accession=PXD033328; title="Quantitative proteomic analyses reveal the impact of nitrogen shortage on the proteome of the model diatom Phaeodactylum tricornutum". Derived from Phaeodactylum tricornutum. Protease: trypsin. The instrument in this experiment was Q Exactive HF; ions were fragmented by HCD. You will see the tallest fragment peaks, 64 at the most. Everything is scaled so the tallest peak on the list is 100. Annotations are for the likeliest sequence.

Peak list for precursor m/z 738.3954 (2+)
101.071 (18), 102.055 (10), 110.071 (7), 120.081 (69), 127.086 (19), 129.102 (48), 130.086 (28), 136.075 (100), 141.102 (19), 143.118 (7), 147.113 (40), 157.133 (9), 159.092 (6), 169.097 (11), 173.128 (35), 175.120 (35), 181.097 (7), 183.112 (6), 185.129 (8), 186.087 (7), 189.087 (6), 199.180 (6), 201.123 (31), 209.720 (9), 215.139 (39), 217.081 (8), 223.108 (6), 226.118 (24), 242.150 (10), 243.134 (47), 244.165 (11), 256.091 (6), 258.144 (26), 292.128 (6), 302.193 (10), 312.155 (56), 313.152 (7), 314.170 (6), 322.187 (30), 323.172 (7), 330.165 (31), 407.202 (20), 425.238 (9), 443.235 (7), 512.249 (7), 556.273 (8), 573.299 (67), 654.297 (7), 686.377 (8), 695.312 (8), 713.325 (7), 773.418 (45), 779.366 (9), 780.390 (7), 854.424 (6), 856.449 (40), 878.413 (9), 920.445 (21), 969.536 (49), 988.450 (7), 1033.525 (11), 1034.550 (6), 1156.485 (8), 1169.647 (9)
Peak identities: 175.120 -> y1 | 573.299 -> y5 | 686.377 -> y6 | 773.418 -> y7 | 920.445 -> y8 | 1033.525 -> y9 | 243.134 -> b2 | 330.165 -> b3 | 556.273 -> y5-NH3 | 856.449 -> y8-CH4SO | 969.536 -> y9-CH4SO | 1169.647 -> y11-CH4SO | 312.155 -> b3-H2O | 425.238 -> b4-H2O | 215.139 -> a2 | 102.055 -> imm(E)
Candidates, best first:
* IESILM(+15.99)SLPETAR	0.99
Modifications: oxidation on M6
Theoretical neutral mass: 1474.7701 Da
Mass error: +4.1 ppm
Share of listed intensity explained: 39%
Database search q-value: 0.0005
Species: Phaeodactylum tricornutum
Precursor neutral mass: 1474.776 Da